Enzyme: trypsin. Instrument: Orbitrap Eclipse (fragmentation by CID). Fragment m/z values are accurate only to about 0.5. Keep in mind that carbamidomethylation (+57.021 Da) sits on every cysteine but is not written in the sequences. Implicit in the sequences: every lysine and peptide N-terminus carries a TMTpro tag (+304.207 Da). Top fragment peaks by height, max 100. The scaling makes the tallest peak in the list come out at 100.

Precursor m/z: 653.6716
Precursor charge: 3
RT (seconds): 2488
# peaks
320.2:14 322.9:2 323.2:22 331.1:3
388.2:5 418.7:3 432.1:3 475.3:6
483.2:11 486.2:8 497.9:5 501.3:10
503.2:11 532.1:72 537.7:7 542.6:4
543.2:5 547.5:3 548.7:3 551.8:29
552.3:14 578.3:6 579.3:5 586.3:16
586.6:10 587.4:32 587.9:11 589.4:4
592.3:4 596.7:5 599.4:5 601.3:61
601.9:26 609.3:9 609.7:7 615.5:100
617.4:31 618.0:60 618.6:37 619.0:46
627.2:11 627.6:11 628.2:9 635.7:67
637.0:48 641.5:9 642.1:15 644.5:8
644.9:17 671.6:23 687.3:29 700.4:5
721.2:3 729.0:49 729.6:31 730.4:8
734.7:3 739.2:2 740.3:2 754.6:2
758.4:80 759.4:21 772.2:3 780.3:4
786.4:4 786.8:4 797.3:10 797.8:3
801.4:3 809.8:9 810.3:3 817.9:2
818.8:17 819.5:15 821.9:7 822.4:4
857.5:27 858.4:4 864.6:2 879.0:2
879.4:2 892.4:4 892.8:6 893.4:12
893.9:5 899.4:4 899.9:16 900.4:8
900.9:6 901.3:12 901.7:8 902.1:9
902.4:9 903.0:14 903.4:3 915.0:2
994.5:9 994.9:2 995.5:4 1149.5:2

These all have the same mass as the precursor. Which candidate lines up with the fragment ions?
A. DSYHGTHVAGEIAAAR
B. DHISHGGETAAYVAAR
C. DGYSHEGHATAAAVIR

Option A. The b and y ions that match come to 18 for A, 9 for B and 5 for C.

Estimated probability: 0.99
Peak assignments:
y8: 758.4
b8++: 601.3
b9++: 637.0
b11++: 729.6
y7: 687.3
b7++: 551.8
y9 or b14++: 857.5
y8 iso1: 759.4
b15++: 893.4
b6++ or y5-H2O: 483.2
y5: 501.3
y10: 994.5
b13++: 821.9
y10++: 497.9
y4: 388.2
b12++: 786.4